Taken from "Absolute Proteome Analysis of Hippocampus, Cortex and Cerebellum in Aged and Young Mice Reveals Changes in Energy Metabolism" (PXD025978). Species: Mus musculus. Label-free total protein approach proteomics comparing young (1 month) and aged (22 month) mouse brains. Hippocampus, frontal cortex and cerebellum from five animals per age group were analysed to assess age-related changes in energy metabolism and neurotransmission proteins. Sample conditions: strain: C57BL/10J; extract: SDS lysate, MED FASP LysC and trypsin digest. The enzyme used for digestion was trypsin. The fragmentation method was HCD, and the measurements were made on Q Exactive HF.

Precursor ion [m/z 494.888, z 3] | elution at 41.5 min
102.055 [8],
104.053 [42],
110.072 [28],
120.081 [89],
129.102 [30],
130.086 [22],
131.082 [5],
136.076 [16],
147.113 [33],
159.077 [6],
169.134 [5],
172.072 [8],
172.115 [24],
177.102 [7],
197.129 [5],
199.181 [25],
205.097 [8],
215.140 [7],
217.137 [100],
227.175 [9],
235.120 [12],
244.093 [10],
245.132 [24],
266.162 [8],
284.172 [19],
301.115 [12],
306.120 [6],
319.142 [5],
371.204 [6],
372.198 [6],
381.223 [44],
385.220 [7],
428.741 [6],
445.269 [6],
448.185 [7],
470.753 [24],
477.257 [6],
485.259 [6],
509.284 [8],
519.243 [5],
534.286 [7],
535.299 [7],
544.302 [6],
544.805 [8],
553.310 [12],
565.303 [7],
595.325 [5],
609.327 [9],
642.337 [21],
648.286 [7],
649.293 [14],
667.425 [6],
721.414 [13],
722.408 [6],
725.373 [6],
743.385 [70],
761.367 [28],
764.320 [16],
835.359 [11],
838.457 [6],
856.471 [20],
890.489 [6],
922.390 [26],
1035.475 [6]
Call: FGNELSADDYSHK
Probability: 99%
Other contenders: none
Elemental formula: C64H91N17O24 | Monoisotopic mass: 1481.6423 Da | Bonds covered: 10 of 12 | Source protein: 1-phosphatidylinositol 4,5-bisphosphate phosphodiesterase (Plcb4, Q91UZ1) | Position in protein: 516-528 | Protein's organism: Mus musculus | Precursor neutral mass: 1481.642 Da | Order not shown by the fragments: F1-G2, D9-Y10
Marked peaks:
imm. E 102.06
imm. H 110.07
imm. F 120.08
y_1-18 129.10
y_1-17 130.09
imm. Y 136.08
y_1 147.11
a_2 177.10
b_2 205.10
y_2-18 266.16
y_2 284.17
int. GNE 301.12
b_3 319.14
y_3 371.20
b_4 448.19
y_5 649.29
y_6 764.32
y_7 835.36
y_8 922.39
y_9 1035.48
Apparently also in the isolation window: MLTFNPHK (2+), giving b_2 245.13, y_3 381.22, y_5 642.34, y_6 743.39, y_7 856.47